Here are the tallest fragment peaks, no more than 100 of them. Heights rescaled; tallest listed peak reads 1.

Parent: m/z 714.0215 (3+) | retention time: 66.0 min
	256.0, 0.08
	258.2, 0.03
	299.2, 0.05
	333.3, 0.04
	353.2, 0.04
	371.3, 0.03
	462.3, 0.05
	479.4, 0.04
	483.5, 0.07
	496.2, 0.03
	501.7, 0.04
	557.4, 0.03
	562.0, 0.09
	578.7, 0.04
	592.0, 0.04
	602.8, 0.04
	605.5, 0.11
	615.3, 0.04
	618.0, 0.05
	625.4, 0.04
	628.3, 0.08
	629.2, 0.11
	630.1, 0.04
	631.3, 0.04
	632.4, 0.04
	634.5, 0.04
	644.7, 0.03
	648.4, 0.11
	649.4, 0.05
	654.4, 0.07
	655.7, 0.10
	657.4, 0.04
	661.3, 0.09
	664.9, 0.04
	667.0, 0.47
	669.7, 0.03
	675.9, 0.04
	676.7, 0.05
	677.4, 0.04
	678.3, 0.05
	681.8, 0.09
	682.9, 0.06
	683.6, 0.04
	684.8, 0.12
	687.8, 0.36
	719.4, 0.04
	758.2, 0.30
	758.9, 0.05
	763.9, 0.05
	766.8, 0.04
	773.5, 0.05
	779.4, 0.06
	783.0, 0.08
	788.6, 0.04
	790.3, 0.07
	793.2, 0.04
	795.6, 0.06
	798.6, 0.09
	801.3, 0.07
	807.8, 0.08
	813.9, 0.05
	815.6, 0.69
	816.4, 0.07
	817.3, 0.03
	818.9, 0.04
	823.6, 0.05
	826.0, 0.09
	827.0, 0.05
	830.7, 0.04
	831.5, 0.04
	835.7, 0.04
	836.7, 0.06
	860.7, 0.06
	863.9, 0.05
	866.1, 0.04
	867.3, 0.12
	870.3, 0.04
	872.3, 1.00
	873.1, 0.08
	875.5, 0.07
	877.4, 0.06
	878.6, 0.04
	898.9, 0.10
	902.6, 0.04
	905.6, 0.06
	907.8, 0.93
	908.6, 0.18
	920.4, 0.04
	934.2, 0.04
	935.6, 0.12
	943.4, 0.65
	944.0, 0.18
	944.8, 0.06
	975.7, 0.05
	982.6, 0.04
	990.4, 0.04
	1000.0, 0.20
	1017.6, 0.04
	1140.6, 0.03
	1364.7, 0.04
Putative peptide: AALAALDDEEHVEKSVESAR, probability 0.99
PTMs: none
Calculated mass: 2139.0444 Da
Error: -0.8 ppm
Explained intensity: 48%
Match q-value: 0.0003
Protein match: Histidinol-phosphate aminotransferase (hisC, P17736)
Organism: Haloferax volcanii
Order taken from the database: D8-V12, S15-V16, S18-R20
What each peak is: {"y3": 333.3, "y4": 462.3, "y6": 648.4, "y8": 905.6, "y13^2+": 758.2, "y14^2+": 815.6, "y15^2+": 872.3, "y16^2+": 907.8, "y16^3+": 605.5, "y17^2+": 943.4, "y17^3+": 629.2, "y18^3+": 667.0, "b3": 256.0, "b13": 1364.7, "y16-NH3^2+ or y16-H2O^2+": 898.9, "y6 isotope": 649.4}

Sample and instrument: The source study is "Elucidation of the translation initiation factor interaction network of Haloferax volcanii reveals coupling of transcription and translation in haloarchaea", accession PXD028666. The sample was taken from Haloferax volcanii. The protein sample was treated with trypsin for digestion. These are CID spectra acquired on LTQ Orbitrap Velos. Fragment m/z values are accurate only to about 0.5.